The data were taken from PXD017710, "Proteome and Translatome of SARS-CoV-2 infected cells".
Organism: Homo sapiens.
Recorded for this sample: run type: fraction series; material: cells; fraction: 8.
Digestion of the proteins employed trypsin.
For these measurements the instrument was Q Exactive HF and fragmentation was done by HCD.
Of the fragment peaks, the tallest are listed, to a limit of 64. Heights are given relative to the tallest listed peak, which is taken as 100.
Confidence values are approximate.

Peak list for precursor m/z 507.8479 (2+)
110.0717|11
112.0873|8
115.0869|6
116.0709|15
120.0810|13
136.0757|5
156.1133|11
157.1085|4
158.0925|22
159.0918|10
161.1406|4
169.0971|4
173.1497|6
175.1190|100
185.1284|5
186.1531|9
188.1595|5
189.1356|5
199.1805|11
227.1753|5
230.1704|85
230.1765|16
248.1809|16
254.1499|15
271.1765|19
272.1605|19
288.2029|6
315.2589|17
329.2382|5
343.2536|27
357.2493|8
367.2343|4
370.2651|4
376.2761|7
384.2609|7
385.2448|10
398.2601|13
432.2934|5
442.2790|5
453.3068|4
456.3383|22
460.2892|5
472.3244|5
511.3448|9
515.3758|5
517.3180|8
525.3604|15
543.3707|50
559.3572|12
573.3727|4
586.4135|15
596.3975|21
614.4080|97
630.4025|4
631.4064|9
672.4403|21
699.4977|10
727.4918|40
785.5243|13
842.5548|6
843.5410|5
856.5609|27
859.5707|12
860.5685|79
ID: (tmt)-LLSALIR, 65%; or (tmt)-LLSAILR, 25%
Measured neutral mass: 1013.681 Da
Explained peaks for the first candidate:
112.0873  R-NH3 immonium
157.1085  y1-H2O+
158.0925  y1-NH3+
175.1190  y1+
185.1284  int(AL)
199.1805  int(LI-CO)
227.1753  int(LI)
230.1704  intact tag
254.1499  int(LSA-H2O)
271.1765  y2-NH3+
272.1605  int(LSA)
288.2029  y2+
315.2589  a1+
343.2536  b1+
384.2609  y3-NH3+
385.2448  int(LSAL)
456.3383  b2+
472.3244  y4+
515.3758  a3+
525.3604  b3-H2O+
543.3707  b3+
559.3572  y5+
586.4135  a4+
596.3975  b4-H2O+
614.4080  b4+
672.4403  y6+
699.4977  a5+
727.4918  b5+